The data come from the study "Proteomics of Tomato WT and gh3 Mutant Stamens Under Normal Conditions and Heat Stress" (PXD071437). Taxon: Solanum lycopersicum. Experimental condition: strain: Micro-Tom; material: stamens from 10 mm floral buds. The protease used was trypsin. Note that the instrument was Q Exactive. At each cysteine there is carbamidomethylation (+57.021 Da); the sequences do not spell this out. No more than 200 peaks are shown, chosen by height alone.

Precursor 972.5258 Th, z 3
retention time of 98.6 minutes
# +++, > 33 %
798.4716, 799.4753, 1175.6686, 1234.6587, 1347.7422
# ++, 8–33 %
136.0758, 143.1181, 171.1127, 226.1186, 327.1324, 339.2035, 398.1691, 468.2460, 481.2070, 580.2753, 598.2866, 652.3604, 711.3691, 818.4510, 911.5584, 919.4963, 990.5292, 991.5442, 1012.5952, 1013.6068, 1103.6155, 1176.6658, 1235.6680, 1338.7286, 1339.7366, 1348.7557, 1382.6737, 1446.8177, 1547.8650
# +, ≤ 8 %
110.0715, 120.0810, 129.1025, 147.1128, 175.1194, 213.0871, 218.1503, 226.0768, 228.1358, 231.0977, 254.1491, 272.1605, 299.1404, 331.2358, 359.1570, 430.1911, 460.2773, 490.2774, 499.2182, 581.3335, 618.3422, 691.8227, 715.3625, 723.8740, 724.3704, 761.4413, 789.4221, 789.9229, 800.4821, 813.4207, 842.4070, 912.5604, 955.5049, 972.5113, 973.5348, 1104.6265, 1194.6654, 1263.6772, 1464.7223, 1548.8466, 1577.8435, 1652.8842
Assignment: AVTEQANVLTHVSNLYYTLPQLELAK, 0.99
Theoretical neutral mass: 2914.5440 Da
Cleavages seen: 14 of 25
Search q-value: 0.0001
Protein match: acetylornithine transaminase (NAOAT, A0A0G2SJJ3)
Species: Solanum lycopersicum
Annotated peaks: y1 147.1128; y2 218.1503; y3 331.2358; y4 460.2773; y7 798.4716; y8 911.5584; y9 1012.5952; y10 1175.6686; y11 1338.7286; y14 1652.8842; b2 171.1127; b3 272.1605; b8 813.4207; b12 1263.6772; b14 1464.7223; b15 1577.8435; b15²⁺ 789.4221; y1-H2O 129.1025; y13-H2O 1547.8650; y13-NH3 1548.8466; b3-H2O 254.1491; b14-H2O²⁺ 723.8740; b14-NH3²⁺ 724.3704; a2 143.1181; a12 1235.6680; TE-H2O internal 213.0871; PQ internal 226.1186; NL internal 228.1358; TE internal 231.0977; YY-CO internal 299.1404; YY internal 327.1324; LPQ internal 339.2035; TEQ internal 359.1570; TEQA internal 430.1911; PQLE internal 468.2460; PQLEL internal 581.3335; imm(H) 110.0715; imm(Y) 136.0758; b15²⁺ M+1 789.9229; y7 M+1 799.4753; y7 M+2 800.4821; y8 M+1 912.5604; y9 M+1 1013.6068; y10 M+1 1176.6658; y11 M+1 1339.7366